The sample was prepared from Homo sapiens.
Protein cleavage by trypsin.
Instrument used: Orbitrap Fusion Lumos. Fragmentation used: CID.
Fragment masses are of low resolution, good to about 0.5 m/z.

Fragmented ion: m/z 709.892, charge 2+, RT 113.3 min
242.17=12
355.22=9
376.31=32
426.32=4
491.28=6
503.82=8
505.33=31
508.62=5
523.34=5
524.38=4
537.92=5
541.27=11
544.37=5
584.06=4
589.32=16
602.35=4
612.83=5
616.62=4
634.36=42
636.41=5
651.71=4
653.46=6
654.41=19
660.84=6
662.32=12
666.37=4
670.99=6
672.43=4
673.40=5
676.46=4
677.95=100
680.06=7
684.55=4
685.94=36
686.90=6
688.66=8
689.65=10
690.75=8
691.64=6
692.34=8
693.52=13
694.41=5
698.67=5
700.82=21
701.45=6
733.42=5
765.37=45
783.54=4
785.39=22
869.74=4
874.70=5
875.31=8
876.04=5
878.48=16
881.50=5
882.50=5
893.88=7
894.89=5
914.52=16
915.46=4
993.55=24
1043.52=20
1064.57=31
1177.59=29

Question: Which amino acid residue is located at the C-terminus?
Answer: Residue: lysine (K).

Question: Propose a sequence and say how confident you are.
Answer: IQIADLMEEK(tmt) 0.99

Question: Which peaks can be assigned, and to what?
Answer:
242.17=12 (b2)
355.22=9 (b3)
376.31=32 (y1)
426.32=4 (b4)
491.28=6 (?)
503.82=8 (?)
505.33=31 (y2)
508.62=5 (?)
523.34=5 (b5-H2O)
524.38=4 (?)
537.92=5 (?)
541.27=11 (b5)
544.37=5 (?)
584.06=4 (?)
589.32=16 (y8++)
602.35=4 (?)
612.83=5 (?)
616.62=4 (?)
634.36=42 (y3)
636.41=5 (b6-H2O)
651.71=4 (?)
653.46=6 (y9++)
654.41=19 (b6)
660.84=6 (?)
662.32=12 (?)
666.37=4 (?)
670.99=6 (?)
672.43=4 (?)
673.40=5 (?)
676.46=4 (?)
677.95=100 (?)
680.06=7 (?)
684.55=4 (?)
685.94=36 (?)
686.90=6 (?)
688.66=8 (?)
689.65=10 (?)
690.75=8 (?)
691.64=6 (?)
692.34=8 (?)
693.52=13 (?)
694.41=5 (?)
698.67=5 (?)
700.82=21 (precursor-H2O++)
701.45=6 (?)
733.42=5 (?)
765.37=45 (y4)
783.54=4 (?)
785.39=22 (b7)
869.74=4 (?)
874.70=5 (?)
875.31=8 (?)
876.04=5 (?)
878.48=16 (y5)
881.50=5 (?)
882.50=5 (?)
893.88=7 (?)
894.89=5 (?)
914.52=16 (b8)
915.46=4 (b8 M+1)
993.55=24 (y6)
1043.52=20 (b9)
1064.57=31 (y7)
1177.59=29 (y8)

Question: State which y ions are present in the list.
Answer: y1, y2, y3, y4, y5, y6, y7, y8 and y9.

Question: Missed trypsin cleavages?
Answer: No, none.

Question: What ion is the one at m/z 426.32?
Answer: That's b4 at m/z 426.32, in other words the first 4 residues (IQIA), charge 1+.

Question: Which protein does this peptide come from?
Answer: Pyrin and HIN domain-containing protein 1 (PYHIN1, Q6K0P9), residues 46 to 55 (other genes whose proteins hold it: 1).